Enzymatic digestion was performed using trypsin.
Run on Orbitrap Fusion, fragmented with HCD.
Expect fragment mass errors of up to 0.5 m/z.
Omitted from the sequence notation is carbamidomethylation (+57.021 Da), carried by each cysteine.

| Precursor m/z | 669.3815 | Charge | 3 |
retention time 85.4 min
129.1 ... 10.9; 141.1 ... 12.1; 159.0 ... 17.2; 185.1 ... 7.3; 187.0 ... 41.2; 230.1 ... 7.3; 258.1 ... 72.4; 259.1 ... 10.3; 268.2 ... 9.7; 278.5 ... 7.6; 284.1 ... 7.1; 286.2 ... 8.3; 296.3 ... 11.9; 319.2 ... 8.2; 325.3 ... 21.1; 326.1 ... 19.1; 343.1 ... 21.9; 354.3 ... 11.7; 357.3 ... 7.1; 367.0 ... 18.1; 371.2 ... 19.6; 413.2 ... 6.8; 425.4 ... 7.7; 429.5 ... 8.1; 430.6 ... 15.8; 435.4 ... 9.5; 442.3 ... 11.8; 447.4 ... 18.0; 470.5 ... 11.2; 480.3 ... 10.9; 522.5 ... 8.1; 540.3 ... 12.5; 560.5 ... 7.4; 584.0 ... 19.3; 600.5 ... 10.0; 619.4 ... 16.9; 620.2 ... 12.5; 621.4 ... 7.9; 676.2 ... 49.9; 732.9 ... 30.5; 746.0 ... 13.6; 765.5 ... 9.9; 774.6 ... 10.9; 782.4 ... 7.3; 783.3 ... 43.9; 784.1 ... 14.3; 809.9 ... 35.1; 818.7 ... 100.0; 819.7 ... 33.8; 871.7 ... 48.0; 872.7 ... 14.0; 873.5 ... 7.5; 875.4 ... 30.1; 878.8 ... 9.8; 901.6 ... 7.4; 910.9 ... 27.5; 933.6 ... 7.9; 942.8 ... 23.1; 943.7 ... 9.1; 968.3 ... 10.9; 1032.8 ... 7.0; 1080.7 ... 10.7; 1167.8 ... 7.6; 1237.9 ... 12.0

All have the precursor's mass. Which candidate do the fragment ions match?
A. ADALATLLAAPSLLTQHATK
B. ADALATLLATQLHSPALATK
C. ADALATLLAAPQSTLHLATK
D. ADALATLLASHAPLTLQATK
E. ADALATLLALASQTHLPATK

Result: D, ADALATLLASHAPLTLQATK. Matched b and y ion counts: 16 for A, 17 for B, 16 for C, 21 for D and 15 for E.

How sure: almost certain, 99%
Assigned peaks: y1-H2O (129.1), b2 (187.0), b3 (258.1), y3 (319.2), b4 (371.2), b5 (442.3), y4 (447.4), y15(3+) (522.5), y5 (560.5), y11(2+) or y17(3+) (584.0), y12(2+) (619.4), y13(2+) (676.2), y14(2+) (732.9), y7 (774.6), y15(2+) (783.3), y16(2+) (818.7), y8 (871.7), y8+i (872.7), y17(2+) (875.4), y18-H2O(2+) (901.6), y18(2+) (910.9), y9 (942.8), y9+i (943.7), y19(2+) (968.3), y12 (1237.9)